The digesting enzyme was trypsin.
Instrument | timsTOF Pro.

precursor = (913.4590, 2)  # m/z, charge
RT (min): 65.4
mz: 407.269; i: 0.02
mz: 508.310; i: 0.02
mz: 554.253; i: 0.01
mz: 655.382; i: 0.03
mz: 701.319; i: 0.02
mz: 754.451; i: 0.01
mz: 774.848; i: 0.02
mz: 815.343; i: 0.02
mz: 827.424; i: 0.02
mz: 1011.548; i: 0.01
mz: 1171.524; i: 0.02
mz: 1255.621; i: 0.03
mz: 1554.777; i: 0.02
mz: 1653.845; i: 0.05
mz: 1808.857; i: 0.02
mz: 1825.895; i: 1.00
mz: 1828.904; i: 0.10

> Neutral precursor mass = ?
M = (m/z − 1.00728) × 2 = 1824.903 Da.

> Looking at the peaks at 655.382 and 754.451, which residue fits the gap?
Spacing 99.069 -> valine (V), residue mass 99.068.

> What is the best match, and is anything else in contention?
GDVNGKDEQEVFTFLK - firm

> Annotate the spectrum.
* 407.27 = y3
* 508.31 = y4
* 554.25 = b6-NH3
* 655.38 = y5
* 701.32 = b13-H2O^2
* 754.45 = y6
* 774.85 = b14-H2O^2
* 815.34 = b8
* 827.42 = y14^2
* 1011.55 = y8
* 1171.52 = b11
* 1255.62 = y10
* 1554.78 = y13
* 1653.85 = y14
* 1825.90 = prec

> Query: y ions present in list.
y3, y4, y5, y6, y8, y10, y13 and y14.

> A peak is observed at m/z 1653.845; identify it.
Identity of m/z 1653.845: y14 - the last 14 residues (VNGKDEQEVFTFLK), charge 1+.

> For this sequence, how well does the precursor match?
The error is +7.7 ppm relative to the theoretical m/z of 913.4520.